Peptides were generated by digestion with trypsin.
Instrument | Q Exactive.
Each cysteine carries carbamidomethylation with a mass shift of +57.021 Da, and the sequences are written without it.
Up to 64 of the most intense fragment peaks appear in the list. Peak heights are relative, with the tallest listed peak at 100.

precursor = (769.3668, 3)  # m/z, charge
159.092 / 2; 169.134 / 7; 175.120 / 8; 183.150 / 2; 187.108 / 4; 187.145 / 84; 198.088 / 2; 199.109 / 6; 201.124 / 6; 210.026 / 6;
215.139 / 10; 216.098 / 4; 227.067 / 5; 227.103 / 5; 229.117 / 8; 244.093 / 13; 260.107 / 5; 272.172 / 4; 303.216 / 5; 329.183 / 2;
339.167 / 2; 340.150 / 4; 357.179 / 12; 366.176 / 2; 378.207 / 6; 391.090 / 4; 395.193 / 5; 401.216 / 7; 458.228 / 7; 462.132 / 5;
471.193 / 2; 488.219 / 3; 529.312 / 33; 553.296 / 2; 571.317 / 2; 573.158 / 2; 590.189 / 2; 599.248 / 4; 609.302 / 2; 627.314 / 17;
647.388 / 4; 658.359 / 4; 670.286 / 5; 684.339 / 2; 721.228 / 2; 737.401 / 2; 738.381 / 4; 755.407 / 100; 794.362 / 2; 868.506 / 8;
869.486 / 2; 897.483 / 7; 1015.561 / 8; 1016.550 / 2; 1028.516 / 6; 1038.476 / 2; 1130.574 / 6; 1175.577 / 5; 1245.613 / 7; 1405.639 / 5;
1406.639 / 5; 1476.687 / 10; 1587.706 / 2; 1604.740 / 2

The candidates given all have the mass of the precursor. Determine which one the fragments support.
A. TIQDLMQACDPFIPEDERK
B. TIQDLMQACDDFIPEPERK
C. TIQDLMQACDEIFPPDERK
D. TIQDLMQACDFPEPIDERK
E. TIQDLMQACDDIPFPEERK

B; TIQDLMQACDDFIPEPERK. How many b and y ions does each candidate match? 9 for A, 14 for B, 9 for C, 9 for D and 11 for E.

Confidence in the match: 99%
Ion assignments: y2 303.216 | y4 529.312 | y5 658.359 | y6 755.407 | y6^2 378.207 | y8 1015.561 | y9 1130.574 | y10 1245.613 | y11 1405.639 | y12 1476.687 | y13 1604.740 | b2 215.139 | b4 458.228 | b5 571.317 | y6-18 737.401 | y6-17 738.381 | y13-17 1587.706 | y13-17^2 794.362 | b5-18 553.296 | b6-18 684.339 | a2 187.145 | PE-28 internal 199.109 | DL-28 internal 201.124 | QD-28 internal 216.098 | PE internal 227.103 | DL internal 229.117 | QD internal 244.093 | MQ internal 260.107 | IQD internal 357.179 | CDD internal 391.090 | ACDD internal 462.132 | QDLM internal 488.219 | PEPER internal 609.302 | y11+i 1406.639